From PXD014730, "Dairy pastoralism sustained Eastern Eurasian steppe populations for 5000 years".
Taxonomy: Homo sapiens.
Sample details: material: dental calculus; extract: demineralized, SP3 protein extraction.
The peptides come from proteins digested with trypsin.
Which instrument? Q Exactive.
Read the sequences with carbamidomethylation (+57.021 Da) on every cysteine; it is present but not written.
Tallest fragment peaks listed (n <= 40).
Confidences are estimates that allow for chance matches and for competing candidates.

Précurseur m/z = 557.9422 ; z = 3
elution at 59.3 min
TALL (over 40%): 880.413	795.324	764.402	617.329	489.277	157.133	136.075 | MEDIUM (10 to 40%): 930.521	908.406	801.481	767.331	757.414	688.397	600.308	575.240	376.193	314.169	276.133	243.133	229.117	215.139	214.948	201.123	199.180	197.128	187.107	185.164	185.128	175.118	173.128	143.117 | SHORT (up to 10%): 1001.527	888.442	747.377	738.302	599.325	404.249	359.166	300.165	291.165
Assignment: DRSTDYGIFQINSR - very strong
Formula: C71H110N22O25
Calculated monoisotopic mass: 1670.8012 Da
Explained intensity: 60%
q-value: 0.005
Protein: Lysozyme C (LYZ, P61626)
Precursor neutral mass: 1670.805 Da
Peak assignments: 795.324: b7; 764.402: y6; 489.277: y4; 617.329: y5; 136.075: immonium Y; 880.413: a8; 175.118: y1; 908.406: b8; 575.240: b5; 376.193: y3; 600.308: y5-NH3; 276.133: int FQ; 767.331: a7; 359.166: b3; 300.165: y5-H2O^2; 747.377: y6-NH3; 599.325: y5-H2O; 738.302: b6